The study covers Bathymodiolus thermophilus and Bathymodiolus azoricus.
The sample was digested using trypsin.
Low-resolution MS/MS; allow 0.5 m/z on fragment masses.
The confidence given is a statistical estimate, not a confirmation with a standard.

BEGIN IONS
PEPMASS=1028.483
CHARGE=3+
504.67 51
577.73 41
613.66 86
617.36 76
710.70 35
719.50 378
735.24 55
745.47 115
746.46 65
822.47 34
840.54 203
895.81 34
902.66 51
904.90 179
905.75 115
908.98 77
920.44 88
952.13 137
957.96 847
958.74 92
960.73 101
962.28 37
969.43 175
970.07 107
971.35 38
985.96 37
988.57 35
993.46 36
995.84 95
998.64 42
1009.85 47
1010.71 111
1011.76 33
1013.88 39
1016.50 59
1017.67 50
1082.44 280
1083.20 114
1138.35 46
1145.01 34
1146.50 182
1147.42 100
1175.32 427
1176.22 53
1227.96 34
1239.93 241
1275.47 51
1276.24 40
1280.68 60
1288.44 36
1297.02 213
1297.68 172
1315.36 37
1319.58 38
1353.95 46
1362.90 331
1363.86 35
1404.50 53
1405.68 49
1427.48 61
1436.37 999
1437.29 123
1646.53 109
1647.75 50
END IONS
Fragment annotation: 617.36 y5, 745.47 y6, 577.73 y9²⁺, 613.66 y10²⁺, 719.50 y12²⁺, 840.54 y14²⁺, 904.90 y15²⁺, 969.43 y16²⁺, 1082.44 y18²⁺, 1175.32 y20²⁺, 1239.93 y21²⁺, 1297.02 y22²⁺, 1362.90 y23²⁺, 1436.37 y24²⁺, 957.96 y24³⁺, 735.24 b6, 920.44 b8, 1275.47 b11, 1404.50 b12, 1646.53 b14, 895.81 y15-H2O²⁺, 960.73 y16-H2O²⁺ or y16-NH3²⁺, 1146.50 b10 or y19²⁺, 746.46 y6+i, 1405.68 b12+i
Rank 1: VIFMDEGQIIEENQPDAFFDKPESER
Assignment confidence: 0.99
Molecular formula: C136H203N33O47S
Theoretical neutral mass: 3082.4230 Da
Share of listed intensity explained: 69%
Backbone bonds with an ion: 14 of 25
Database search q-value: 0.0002
Measured neutral mass: 3082.427 Da
Order not fixed by the main ion series: V1-I2, G7-Q8, N13-Q14, P15-D16, F18-D20, P22-R26